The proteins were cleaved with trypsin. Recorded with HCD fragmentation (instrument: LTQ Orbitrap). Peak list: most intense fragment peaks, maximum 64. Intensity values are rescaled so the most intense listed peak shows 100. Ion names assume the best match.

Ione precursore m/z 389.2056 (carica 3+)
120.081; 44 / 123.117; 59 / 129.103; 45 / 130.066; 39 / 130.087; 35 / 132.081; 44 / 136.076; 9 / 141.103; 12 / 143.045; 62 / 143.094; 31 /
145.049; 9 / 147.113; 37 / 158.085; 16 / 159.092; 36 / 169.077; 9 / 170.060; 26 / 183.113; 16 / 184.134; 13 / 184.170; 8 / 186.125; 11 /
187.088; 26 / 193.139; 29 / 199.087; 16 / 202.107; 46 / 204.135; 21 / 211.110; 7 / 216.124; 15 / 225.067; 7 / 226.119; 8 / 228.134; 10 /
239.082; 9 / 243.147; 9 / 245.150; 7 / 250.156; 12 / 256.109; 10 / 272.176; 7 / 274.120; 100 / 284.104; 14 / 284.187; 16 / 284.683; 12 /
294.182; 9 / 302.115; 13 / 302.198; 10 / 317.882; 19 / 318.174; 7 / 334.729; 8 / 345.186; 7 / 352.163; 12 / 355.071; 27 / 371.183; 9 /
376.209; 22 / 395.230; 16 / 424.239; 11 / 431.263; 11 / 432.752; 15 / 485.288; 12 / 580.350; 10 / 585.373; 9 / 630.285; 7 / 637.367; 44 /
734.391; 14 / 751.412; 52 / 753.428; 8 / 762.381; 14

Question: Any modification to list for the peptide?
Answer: The answer is yes: carbamidomethylation on K6.

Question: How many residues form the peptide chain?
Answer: Residues: 9.

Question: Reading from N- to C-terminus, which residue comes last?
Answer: Lysine (K).

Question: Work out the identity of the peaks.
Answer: 147.11 y1; 294.18 y2; 395.23 y3; 580.35 y4; 637.37 y5; 751.41 y6; 376.21 y6 2+; 432.75 y7 2+; 302.12 b2; 129.10 y1-H2O; 130.09 y1-NH3; 734.39 y6-NH3; 424.24 y7-NH3 2+; 284.10 b2-H2O; 274.12 a2; 120.08 Imm-F; 159.09 Imm-W

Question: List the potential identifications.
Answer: DWLNGK(+57.02)TFK
Probability: 90%

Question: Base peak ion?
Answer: You are looking at a2 at m/z 274.120, which corresponds to the first 2 residues (DW), charge 1+, minus CO.